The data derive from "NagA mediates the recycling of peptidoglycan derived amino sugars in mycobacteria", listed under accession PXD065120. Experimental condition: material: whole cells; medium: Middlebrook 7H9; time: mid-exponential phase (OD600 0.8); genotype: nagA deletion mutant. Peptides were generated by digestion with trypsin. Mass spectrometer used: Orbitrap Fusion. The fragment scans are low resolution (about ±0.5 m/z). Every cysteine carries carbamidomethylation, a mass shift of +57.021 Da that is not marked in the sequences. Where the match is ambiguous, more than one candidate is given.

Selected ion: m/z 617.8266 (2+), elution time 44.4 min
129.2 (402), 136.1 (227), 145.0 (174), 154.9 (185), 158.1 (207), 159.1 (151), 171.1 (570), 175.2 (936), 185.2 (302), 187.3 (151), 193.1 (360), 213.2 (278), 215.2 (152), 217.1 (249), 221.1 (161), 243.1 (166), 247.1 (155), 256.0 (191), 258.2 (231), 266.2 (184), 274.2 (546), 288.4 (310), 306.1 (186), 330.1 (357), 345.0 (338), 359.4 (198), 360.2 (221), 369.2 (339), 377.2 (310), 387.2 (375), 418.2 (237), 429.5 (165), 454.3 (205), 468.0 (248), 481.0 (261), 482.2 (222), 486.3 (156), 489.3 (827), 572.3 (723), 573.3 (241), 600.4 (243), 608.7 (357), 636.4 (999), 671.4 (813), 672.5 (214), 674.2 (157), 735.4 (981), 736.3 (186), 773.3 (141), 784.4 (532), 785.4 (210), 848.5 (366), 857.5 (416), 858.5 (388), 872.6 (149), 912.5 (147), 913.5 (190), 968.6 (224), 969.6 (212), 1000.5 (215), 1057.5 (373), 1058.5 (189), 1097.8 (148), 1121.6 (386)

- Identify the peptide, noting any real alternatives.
  #1 IGSELVM[Oxidation]AATAR, 0.99

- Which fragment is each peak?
  175.2	y1+
418.2	y4+
489.3	y5+
636.4	y6+
735.4	y7+
848.5	y8+
1121.6	y11+
171.1	b2+
258.2	b3+
387.2	b4+
158.1	y1-NH3+
369.2	b4-H2O+
482.2	b5-H2O+
359.4	y7-H2O++ or a4+
608.7	precursor-H2O++
736.3	y7+ M+1